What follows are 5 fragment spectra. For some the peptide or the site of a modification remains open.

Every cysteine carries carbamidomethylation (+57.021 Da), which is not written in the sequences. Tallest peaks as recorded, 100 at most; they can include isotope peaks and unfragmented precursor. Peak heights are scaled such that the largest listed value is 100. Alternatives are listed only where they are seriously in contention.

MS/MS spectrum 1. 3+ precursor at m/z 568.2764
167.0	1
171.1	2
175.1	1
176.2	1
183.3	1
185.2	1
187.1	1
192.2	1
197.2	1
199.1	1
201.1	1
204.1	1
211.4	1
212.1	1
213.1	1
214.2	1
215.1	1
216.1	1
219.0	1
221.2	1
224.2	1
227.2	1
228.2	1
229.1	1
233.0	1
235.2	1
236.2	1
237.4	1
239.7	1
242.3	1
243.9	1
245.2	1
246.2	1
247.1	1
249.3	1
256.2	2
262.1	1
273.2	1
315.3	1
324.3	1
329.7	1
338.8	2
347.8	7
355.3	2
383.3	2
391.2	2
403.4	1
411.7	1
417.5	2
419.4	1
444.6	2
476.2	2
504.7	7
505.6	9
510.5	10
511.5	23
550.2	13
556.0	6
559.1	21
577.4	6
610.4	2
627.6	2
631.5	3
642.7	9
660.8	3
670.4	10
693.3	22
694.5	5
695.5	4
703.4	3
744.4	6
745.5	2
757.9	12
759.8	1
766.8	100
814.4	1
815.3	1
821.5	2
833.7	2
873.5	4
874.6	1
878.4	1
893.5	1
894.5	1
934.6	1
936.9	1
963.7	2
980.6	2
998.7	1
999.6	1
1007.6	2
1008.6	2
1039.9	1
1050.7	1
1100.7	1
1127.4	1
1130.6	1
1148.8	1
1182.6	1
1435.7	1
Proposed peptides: {"AVFTMPETMSQER[+10.0083]R[+10.0083]": "fairly confident"}
Precursor mass error: -0.5 ppm; Cleavages seen: 5 of 13; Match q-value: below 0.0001
Identified fragments:
- 171.1: b2
- 504.7: b9 2+
- 505.6: y12-H2O 3+
- 511.5: y12 3+
- 550.2: b5
- 577.4: y9 2+
- 642.7: y10 2+
- 693.3: y11 2+
- 757.9: y12-H2O 2+
- 766.8: y12 2+

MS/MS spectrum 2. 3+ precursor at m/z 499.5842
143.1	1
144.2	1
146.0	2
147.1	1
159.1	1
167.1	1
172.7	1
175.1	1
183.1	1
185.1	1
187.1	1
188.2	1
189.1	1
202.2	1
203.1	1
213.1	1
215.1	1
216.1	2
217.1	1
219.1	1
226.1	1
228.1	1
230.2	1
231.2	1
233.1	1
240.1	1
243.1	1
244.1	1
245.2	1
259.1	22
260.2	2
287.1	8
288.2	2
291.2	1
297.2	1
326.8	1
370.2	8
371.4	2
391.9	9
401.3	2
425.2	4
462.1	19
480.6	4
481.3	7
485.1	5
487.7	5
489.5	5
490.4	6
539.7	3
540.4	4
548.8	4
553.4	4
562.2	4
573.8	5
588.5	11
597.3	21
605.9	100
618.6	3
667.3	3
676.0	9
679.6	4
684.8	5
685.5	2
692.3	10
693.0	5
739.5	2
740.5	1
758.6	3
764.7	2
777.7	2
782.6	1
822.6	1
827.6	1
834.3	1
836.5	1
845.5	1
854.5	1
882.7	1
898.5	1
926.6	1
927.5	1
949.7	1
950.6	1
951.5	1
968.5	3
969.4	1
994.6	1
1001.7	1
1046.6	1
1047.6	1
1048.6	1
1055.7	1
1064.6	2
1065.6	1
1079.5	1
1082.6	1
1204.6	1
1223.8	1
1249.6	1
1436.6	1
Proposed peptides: {"[+26.0157]-LFNQNDSVKYDK": "leaning"}
Identified fragments:
- 259.1: a2
- 287.1: b2
- 370.2: y6 2+
- 401.3: b3
- 425.2: y3
- 485.1: y8 2+
- 539.7: y9-H2O 2+
- 548.8: y9 2+
- 553.4: y4
- 605.9: y10 2+
- 618.6: b10 2+
- 676.0: b11 2+
- 679.6: y11 2+
- 739.5: y6
- 740.5: y6 iso1
- 758.6: b6
- 968.5: y8
- 969.4: y8 iso1

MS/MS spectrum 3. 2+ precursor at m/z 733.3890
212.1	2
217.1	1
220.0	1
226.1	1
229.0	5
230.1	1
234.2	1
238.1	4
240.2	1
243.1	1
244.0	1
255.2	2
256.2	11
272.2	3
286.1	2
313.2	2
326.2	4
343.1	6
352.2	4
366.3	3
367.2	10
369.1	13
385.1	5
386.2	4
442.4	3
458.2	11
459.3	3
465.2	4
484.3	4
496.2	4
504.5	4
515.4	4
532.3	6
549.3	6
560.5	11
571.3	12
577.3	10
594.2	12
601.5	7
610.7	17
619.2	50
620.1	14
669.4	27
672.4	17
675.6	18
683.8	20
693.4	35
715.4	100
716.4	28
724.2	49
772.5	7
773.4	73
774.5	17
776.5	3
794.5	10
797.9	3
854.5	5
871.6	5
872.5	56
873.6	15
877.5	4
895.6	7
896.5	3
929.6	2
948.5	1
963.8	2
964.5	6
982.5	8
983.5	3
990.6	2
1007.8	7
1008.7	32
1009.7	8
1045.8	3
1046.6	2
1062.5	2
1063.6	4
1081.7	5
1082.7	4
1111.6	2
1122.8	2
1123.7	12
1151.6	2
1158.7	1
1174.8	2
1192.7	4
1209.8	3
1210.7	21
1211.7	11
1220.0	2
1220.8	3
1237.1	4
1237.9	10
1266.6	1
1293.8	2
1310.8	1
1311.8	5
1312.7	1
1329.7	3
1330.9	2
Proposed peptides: {"VENDK[+8.0142]VTTSVETK[+8.0142]": "confident"}
Precursor mass error: -0.5 ppm; Cleavages seen: 12 of 12; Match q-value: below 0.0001
Identified fragments:
- 229.0: b2
- 238.1: y2-H2O
- 256.2: y2
- 326.2: b3-NH3
- 343.1: b3
- 367.2: y3-H2O
- 385.1: y3
- 458.2: b4
- 459.3: b4 iso1
- 484.3: y4
- 571.3: y5
- 577.3: b5-NH3
- 619.2: y11 2+
- 672.4: y6
- 683.8: y12 2+
- 693.4: b6
- 724.2: p-H2O 2+
- 773.4: y7
- 774.5: y7 iso1
- 776.5: b7-H2O
- 794.5: b7
- 854.5: y8-H2O
- 872.5: y8
- 873.6: y8 iso1
- 877.5: b8-H2O
- 895.6: b8
- 896.5: b8 iso1
- 964.5: b9-H2O
- 982.5: b9
- 983.5: b9 iso1
- 990.6: y9-H2O
- 1008.7: y9
- 1009.7: y9 iso1
- 1063.6: b10-H2O
- 1081.7: b10
- 1082.7: b10 iso1
- 1123.7: y10
- 1192.7: b11-H2O
- 1210.7: b11
- 1211.7: b11 iso1
- 1311.8: b12
- 1312.7: b12 iso1

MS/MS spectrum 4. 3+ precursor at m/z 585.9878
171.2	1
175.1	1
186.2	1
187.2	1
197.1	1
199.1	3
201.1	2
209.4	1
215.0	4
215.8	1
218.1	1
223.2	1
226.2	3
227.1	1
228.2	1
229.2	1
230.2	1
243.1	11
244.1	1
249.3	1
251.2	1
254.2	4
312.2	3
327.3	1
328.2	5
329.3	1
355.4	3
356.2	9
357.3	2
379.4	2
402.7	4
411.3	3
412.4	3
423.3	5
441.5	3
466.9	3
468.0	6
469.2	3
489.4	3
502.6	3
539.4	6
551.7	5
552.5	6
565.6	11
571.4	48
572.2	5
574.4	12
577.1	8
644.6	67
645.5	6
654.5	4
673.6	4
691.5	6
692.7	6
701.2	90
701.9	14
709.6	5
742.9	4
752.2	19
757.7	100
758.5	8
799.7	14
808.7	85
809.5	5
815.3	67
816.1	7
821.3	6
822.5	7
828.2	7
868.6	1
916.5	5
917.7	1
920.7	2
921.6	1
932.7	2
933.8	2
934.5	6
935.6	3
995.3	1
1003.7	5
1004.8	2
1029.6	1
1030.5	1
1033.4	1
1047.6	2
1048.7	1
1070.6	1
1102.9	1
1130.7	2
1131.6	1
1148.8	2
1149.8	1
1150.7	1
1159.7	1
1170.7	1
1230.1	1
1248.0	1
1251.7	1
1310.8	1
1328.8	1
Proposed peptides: {"[+26.0157]-TDLINAVAEQADLTKK": "leaning"}
Identified fragments:
- 215.0: a2
- 243.1: b2
- 328.2: a3
- 356.2: b3
- 357.3: b3 iso1
- 466.9: y8 2+
- 489.4: y4
- 502.6: y9 2+
- 551.7: y10 2+
- 577.1: b11 2+
- 644.6: y12 2+
- 654.5: b6
- 701.2: y13 2+
- 757.7: y14 2+
- 815.3: y15 2+
- 1003.7: y9
- 1004.8: y9 iso1

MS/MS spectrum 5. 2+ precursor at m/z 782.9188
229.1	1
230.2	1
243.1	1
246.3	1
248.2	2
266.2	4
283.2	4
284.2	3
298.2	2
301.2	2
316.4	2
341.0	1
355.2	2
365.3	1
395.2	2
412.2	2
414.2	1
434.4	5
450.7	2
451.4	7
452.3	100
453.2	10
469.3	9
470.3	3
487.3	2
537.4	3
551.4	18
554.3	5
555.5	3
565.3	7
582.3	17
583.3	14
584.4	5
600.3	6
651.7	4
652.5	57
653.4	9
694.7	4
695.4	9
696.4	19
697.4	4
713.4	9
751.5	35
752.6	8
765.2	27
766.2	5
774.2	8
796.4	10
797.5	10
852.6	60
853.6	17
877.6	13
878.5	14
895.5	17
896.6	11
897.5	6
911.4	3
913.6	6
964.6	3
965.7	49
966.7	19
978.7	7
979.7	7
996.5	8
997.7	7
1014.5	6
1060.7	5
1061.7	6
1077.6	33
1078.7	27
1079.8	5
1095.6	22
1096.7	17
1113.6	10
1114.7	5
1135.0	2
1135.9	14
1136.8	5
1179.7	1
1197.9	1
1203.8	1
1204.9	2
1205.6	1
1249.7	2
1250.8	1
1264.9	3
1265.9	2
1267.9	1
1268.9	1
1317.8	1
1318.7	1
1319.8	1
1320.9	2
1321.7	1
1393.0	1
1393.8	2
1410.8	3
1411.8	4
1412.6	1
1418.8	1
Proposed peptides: {"EGNEGLLTVTVPAEK[+8.0142]": "confident"}
Precursor mass error: -0.3 ppm; Cleavages seen: 10 of 14; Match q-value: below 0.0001
Identified fragments:
- 266.2: y2-H2O
- 283.2: b3-H2O
- 355.2: y3
- 434.4: y4-H2O
- 452.3: y4
- 453.2: y4 iso1
- 469.3: b5-H2O
- 551.4: y5
- 582.3: b6-H2O
- 600.3: b6
- 652.5: y6
- 653.4: y6 iso1
- 695.4: b7-H2O
- 696.4: b7-NH3
- 697.4: b7-NH3 iso1
- 713.4: b7
- 751.5: y7
- 752.6: y7 iso1
- 774.2: p-H2O 2+
- 796.4: b8-H2O
- 852.6: y8
- 853.6: y8 iso1
- 895.5: b9-H2O
- 896.6: b9-H2O iso1
- 913.6: b9
- 965.7: y9
- 966.7: y9 iso1
- 996.5: b10-H2O
- 1014.5: b10
- 1060.7: y10-H2O
- 1061.7: y10-NH3
- 1095.6: b11-H2O
- 1113.6: b11
- 1114.7: b11 iso1
- 1135.9: y11
- 1136.8: y11 iso1
- 1264.9: y12
- 1265.9: y12 iso1
- 1410.8: b14
- 1411.8: b14 iso1

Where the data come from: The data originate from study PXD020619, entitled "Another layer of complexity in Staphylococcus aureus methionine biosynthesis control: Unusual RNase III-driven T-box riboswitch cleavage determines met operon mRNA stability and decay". The sample originates from Staphylococcus aureus subsp. aureus str. Newman. Protein cleavage by trypsin. Expect fragment mass errors of up to 0.5 m/z.